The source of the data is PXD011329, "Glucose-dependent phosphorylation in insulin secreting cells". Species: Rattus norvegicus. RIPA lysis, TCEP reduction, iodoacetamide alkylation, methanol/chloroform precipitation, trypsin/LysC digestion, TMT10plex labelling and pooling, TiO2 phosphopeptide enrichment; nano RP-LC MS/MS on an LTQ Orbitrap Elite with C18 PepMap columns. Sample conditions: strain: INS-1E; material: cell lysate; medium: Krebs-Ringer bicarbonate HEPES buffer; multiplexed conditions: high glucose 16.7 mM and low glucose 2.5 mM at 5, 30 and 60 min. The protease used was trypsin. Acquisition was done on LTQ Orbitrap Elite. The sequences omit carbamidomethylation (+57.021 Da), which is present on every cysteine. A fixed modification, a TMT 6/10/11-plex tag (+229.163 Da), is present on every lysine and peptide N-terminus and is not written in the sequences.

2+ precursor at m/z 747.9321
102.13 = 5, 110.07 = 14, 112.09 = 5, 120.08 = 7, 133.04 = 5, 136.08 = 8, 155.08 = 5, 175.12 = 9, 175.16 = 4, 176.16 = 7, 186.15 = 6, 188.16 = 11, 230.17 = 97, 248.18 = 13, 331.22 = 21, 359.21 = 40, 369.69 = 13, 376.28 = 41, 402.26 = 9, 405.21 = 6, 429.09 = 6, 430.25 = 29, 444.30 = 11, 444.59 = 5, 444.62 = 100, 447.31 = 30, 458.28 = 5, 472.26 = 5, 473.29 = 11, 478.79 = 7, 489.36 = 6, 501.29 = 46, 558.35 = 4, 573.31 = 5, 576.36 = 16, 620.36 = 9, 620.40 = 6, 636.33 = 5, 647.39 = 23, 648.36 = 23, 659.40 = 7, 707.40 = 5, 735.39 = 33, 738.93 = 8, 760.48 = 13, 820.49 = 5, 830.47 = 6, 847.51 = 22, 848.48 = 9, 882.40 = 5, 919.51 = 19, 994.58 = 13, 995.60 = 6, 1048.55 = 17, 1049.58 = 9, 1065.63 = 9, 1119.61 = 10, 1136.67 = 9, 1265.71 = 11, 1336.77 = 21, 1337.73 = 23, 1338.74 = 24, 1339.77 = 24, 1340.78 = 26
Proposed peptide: EAAFSLAEAK (99%)
PTMs: only the fixed ones
Theoretical neutral mass: 1493.8495 Da
Error: +0.1 ppm
Share of listed intensity explained: 53%
Bonds covered: 9 of 9
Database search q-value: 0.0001
Protein: V-type proton ATPase subunit D (Atp6v1d, A0A8I6A161)
Residues: 64-73
Order not fixed by the main ion series: none
Peak labels: 230.17 cleaved tag; 501.29 b3; 376.28 y1; 359.21 b1; 735.39 b5; 447.31 y2; 430.25 b2; 648.36 b4; 647.39 y4; 847.51 y6; 331.22 a1; 919.51 b7; 1048.55 b8; 576.36 y3; 994.58 y7; 760.48 y5; 473.29 a3; 402.26 a2; 620.36 a4; 738.93 precursor-H2O 2+; 120.08 immonium F; 707.40 a5; 558.35 y3-H2O